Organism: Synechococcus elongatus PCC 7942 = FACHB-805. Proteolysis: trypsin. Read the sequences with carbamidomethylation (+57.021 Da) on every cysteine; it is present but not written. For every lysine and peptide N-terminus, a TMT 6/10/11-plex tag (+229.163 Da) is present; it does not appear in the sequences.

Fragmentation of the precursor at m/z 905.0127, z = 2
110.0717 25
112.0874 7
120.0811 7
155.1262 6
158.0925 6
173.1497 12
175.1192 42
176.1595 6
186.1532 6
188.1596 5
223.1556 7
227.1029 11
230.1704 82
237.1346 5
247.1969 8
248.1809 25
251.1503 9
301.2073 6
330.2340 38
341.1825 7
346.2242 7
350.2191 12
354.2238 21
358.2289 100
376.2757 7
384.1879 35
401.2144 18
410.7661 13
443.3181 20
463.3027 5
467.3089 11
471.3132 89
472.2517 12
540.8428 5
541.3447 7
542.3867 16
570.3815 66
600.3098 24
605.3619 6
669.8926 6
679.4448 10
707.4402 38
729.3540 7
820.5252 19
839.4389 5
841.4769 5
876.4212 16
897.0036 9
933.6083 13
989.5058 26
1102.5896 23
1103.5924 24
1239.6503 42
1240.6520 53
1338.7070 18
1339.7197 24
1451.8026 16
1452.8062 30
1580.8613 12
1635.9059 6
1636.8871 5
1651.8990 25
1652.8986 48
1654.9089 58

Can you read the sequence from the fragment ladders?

The 2+ precursor ion, m/z 905.0127, has neutral mass 1808.011 Da.

y series (read from the C-terminus; start 19.018, water plus a proton):
y1 175.1192: +156.1014 = R
y3 401.2144: +226.0952 = a gap (could be E + P, in either order)
y4 472.2517: +71.0373 = A
y5 600.3098: +128.0581 = Q
y6 729.3540: +129.0442 = E
y7 876.4212: +147.0672 = F
y8 989.5058: +113.0846 = L/I
y9 1102.5896: +113.0838 = L/I
y10 1239.6503: +137.0607 = H
y11 1338.7070: +99.0567 = V
y12 1451.8026: +113.0956 = L/I
From the end of the y ladder to the whole peptide (MH+): 357.22 = Q with the terminal +229.16

b series, read from the N-terminus, starting from a proton (1.007):
b1 358.2289: +357.2216 = Q with the terminal +229.16
b2 471.3132: +113.0843 = L/I
b3 570.3815: +99.0683 = V
b4 707.4402: +137.0587 = H
b5 820.5252: +113.0850 = L/I
b6 933.6083: +113.0831 = L/I

Putting the steps together: QLVHLLFEQA[226.0952 Da]R. This is not a full sequence. Mass does not tell L from I, so L stands for either.

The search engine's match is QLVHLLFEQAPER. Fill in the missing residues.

Gap 226.0952 -> PE (226.095)
Peptide mass: 1808.015 Da (calculated).

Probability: 99%
Peak identities:
| m/z | ion |
|---|---|
| 175.1192 | y1 |
| 401.2144 | y3 |
| 472.2517 | y4 |
| 600.3098 | y5 |
| 729.3540 | y6 |
| 876.4212 | y7 |
| 989.5058 | y8 |
| 1102.5896 | y9 |
| 1239.6503 | y10 |
| 1338.7070 | y11 |
| 1451.8026 | y12 |
| 358.2289 | b1 |
| 471.3132 | b2 |
| 570.3815 | b3 |
| 707.4402 | b4 |
| 820.5252 | b5 |
| 933.6083 | b6 |
| 467.3089 | b6^2 |
| 540.8428 | b7^2 |
| 605.3619 | b8^2 |
| 158.0925 | y1-17 |
| 384.1879 | y3-17 |
| 330.2340 | a1 |
| 443.3181 | a2 |
| 542.3867 | a3 |
| 679.4448 | a4 |
| 223.1556 | HL-28 internal |
| 227.1029 | PE internal |
| 237.1346 | VH internal |
| 251.1503 | HL internal |
| 350.2191 | LVH internal |
| 463.3027 | LVHL internal |
| 110.0717 | imm. H |
| 112.0874 | imm. R-17 |
| 120.0811 | imm. F |
| 230.1704 | intact tag |
| 541.3447 | b7^2 M+1 |
| 1103.5924 | y9 M+1 |
| 1240.6520 | y10 M+1 |
| 1339.7197 | y11 M+1 |